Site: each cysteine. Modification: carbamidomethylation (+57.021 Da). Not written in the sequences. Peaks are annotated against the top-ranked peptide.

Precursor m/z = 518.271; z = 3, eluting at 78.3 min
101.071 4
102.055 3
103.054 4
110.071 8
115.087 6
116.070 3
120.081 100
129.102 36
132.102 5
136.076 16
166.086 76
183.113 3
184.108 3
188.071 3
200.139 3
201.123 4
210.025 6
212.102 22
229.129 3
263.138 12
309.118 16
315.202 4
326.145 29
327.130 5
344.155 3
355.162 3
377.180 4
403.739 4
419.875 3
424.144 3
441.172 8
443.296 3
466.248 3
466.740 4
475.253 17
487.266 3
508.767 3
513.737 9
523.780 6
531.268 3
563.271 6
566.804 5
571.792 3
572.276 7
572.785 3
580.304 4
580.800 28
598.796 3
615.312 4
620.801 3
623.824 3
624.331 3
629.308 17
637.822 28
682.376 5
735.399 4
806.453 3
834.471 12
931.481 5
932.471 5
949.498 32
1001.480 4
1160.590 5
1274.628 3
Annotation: imm E (102.055); imm F (120.081); imm Y (136.076); y1 (166.086); int PN-CO (184.108); int PN (212.102); int YV (263.138); b3 (315.202); int PNN (326.145); int DPN (327.130); int DPNN (441.172); b4 (443.296); b8-H2O^2 (466.248); b8-NH3^2 (466.740); b8^2 (475.253); b9^2 (523.780); b10-H2O^2 (571.792); b10^2 (580.800); b11-NH3^2 (629.308); b11^2 (637.822); b6 (735.399); b7 (834.471); b8-H2O (931.481); b8-NH3 (932.471); b8 (949.498); b10 (1160.590); b11 (1274.628)
Peptide: KSVKEYVDPNNIF (confident)
Chemical formula: C71H109N17O22 | Calculated mass: 1551.7933 Da | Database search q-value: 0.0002 | From protein: Alkyldihydroxyacetonephosphate synthase, peroxisomal (AGPS, O00116) | Location: 640-652 | Protein's organism: Homo sapiens | Observed mass: 1551.791 Da | Order not fixed by the main ion series: K1-V3, E5-Y6

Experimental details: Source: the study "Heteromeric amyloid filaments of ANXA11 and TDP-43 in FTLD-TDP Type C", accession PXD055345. The analysed material came from Homo sapiens. Recorded for this sample: material: prefrontal cortex, sarkosyl-insoluble filament extract; clinical group: FTLD-TDP type C; extract: sarkosyl-insoluble, chymotrypsin digest; fraction: 4. Enzymatic digestion was performed using chymotrypsin. The spectra come from Q Exactive Plus, and fragmentation was by HCD.